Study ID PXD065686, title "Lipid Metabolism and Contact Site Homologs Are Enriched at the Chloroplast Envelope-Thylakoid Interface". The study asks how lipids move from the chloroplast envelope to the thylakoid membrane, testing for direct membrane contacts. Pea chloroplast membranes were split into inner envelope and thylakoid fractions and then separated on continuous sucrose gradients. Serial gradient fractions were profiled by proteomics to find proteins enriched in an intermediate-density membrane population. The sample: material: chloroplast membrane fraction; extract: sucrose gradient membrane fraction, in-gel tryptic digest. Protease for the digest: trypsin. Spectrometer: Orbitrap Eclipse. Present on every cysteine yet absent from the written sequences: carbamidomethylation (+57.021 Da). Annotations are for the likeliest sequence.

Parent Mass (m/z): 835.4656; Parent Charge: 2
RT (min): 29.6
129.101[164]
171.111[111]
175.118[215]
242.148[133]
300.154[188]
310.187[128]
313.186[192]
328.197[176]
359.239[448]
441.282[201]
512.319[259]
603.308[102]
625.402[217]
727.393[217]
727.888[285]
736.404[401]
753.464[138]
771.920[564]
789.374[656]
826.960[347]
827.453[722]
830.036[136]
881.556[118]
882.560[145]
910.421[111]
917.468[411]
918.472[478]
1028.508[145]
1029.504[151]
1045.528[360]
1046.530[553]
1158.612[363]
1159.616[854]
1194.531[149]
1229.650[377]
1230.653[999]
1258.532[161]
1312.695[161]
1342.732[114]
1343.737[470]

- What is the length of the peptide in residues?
  Number of residues: 15.

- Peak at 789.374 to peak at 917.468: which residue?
  The gap comes to 128.094. The residue that fits is lysine (K), residue mass 128.095.

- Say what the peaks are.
  175.118 (y1) | 359.239 (y3) | 603.308 (y5) | 789.374 (y7) | 917.468 (y8) | 1045.528 (y9) | 1158.612 (y10) | 1229.650 (y11) | 1342.732 (y12) | 328.197 (b3) | 441.282 (b4) | 512.319 (b5) | 625.402 (b6) | 753.464 (b7) | 881.556 (b8) | 1028.508 (y9-NH3) | 727.393 (y13-NH3++) | 310.187 (b3-H2O) | 242.148 (internal QL) | 300.154 (internal DLA) | 313.186 (internal AQL) | 918.472 (y8 M+1) | 1029.504 (y9-NH3 M+1)

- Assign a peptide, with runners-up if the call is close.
  KAQLALQKGEEDLAR [0.99]

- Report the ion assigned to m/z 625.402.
  The signal at m/z 625.402 corresponds to b6, namely the first 6 residues (KAQLAL), charge 1+.